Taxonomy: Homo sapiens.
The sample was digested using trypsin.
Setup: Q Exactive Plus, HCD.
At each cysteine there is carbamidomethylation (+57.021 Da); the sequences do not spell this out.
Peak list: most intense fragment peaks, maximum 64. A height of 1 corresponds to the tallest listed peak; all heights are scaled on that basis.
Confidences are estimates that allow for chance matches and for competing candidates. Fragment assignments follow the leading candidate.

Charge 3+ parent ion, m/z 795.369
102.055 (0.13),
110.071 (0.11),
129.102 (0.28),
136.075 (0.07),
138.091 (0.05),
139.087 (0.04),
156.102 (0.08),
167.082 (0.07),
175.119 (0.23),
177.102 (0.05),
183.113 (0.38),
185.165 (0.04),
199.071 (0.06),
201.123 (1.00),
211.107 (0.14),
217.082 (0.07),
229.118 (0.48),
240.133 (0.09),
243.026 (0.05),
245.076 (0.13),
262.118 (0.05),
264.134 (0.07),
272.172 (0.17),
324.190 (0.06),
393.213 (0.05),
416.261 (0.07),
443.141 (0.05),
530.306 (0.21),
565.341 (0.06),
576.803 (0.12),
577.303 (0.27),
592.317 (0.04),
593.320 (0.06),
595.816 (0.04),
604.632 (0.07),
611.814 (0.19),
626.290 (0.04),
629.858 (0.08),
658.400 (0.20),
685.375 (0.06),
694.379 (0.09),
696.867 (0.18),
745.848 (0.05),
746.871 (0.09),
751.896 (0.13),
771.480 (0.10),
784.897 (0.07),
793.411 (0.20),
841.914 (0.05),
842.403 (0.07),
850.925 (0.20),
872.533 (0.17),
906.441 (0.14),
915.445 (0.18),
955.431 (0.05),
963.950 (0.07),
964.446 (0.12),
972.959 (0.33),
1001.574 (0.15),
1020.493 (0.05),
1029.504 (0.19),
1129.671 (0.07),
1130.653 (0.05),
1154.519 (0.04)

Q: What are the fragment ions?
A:
175.119 → y1 +R
416.261 → y3 +QL
530.306 → y4 +N
658.400 → y5 +K
771.480 → y6 +L
872.533 → y7 +T
1001.574 → y8 +E
1129.671 → y9 +K
565.341 → y9++
629.858 → y10++ +E
694.379 → y11++ +E
751.896 → y12++ +D
842.403 → y13++ +T[Phospho]
964.446 → y15++ +ED
229.118 → b2 +EV
685.375 → y11-H2O++
793.411 → y13-H3PO4++
850.925 → y14-H3PO4++
915.445 → y15-H3PO4++
955.431 → y15-H2O++
972.959 → y16-H3PO4++
1029.504 → y17-H3PO4++
211.107 → b2-H2O
324.190 → b3-H2O
102.055 → a1
201.123 → a2
217.082 → internal DE-CO
245.076 → internal DE

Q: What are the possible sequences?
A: EVLDEDT[Phospho]DEEKETLKNQLR 0.99